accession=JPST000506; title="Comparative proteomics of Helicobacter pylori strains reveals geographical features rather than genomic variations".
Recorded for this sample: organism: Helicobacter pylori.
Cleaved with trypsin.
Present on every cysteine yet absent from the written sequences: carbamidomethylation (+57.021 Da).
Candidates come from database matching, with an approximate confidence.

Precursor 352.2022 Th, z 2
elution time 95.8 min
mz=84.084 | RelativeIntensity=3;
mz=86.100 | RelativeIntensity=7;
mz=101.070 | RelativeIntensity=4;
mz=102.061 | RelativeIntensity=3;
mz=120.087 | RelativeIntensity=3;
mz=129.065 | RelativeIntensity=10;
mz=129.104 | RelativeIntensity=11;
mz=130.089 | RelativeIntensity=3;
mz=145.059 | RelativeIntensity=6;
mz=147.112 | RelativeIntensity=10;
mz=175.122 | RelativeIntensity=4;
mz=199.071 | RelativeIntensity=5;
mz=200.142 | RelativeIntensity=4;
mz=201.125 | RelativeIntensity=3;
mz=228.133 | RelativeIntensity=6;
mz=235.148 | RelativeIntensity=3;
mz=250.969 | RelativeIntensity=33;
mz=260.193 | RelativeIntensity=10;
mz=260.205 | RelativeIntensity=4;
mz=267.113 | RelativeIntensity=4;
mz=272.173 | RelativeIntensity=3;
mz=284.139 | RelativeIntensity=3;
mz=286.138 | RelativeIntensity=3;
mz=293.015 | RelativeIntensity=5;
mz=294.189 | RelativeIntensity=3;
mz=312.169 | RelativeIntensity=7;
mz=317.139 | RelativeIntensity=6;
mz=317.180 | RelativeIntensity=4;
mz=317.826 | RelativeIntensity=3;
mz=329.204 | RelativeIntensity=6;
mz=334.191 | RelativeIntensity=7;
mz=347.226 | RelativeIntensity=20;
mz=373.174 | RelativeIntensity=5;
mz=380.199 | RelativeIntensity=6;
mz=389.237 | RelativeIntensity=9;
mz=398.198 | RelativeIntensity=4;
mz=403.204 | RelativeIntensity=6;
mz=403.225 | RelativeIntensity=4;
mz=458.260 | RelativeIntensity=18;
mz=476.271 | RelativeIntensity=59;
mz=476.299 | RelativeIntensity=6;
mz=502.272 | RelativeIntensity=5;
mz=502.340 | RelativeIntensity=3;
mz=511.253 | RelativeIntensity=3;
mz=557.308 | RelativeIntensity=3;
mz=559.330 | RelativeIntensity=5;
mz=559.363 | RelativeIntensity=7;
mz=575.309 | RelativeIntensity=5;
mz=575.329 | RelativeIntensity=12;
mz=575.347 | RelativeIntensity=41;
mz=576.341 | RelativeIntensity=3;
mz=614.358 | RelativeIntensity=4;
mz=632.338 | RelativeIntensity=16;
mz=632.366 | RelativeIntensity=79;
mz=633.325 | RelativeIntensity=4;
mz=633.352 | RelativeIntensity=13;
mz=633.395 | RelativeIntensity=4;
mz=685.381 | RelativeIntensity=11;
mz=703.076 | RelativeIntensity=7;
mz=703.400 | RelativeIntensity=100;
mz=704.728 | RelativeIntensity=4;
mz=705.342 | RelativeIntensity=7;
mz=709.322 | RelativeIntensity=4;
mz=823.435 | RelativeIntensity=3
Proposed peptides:
1. AGVESLK: 99%
Formula: C30H54N8O11 | Precursor mass error: -1.9 ppm | Bond coverage: 6 of 6 | Protein match: Carbamoyl phosphate synthase large chain (carB, A0A7K1P1C1) | Residues: 999-1005 | Residues the ladder does not order: none
Matched peaks:
632.366 → y6
476.271 → y4
575.347 → y5
347.226 → y3
458.260 → y4-H2O
260.193 → y2
129.065 → b2
147.112 → y1
228.133 → b3
101.070 → a2
200.142 → a3
614.358 → y6-H2O
286.138 → int. GVE